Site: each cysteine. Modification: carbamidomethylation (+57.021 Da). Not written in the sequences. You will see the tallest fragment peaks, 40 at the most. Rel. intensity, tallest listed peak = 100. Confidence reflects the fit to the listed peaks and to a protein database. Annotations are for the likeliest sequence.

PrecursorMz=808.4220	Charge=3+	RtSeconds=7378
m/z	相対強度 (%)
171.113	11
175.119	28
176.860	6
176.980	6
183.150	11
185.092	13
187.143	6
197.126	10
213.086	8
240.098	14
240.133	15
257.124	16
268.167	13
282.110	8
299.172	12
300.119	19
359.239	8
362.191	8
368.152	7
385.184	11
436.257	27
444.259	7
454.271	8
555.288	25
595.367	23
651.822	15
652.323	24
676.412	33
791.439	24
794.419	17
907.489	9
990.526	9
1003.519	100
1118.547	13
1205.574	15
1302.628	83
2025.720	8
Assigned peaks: 171.113 b2 | 175.119 y1 | 185.092 int(PS) | 213.086 int(DP) | 240.133 int(PAA) | 257.124 int(QQ) | 282.110 int(PSD-H2O) | 299.172 b3 | 300.119 int(PSD) | 359.239 y3 | 385.184 int(QQQ) | 555.288 b5 | 651.822 y12^2+ | 652.323 y12^2+ isotope | 676.412 y6 | 791.439 y7 | 794.419 b8 | 907.489 b9 | 990.526 b10-H2O | 1003.519 y9 | 1118.547 y10 | 1205.574 y11 | 1302.628 y12
Best match: AVQQQPAALTIPSDPDDAFVALR
Certainty: 99%
Modified residues: none
Chemical formula: C107H171N29O35
Calculated monoisotopic mass: 2422.2492 Da
Precursor mass error: -2.1 ppm
Matched intensity: 77%
Cleavages seen: 13 of 22
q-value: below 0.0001
From protein: Soluble lytic murein transglycosylase (Rmet_0176, Q1LS14)

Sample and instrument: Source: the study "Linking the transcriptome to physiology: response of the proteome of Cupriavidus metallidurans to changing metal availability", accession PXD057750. Sample source (organism): Cupriavidus metallidurans CH34. Sample conditions: medium: Tris-buffered mineral salt medium with sodium gluconate. Proteins were digested with trypsin. Instrument: Orbitrap Exploris 480; fragmentation: HCD.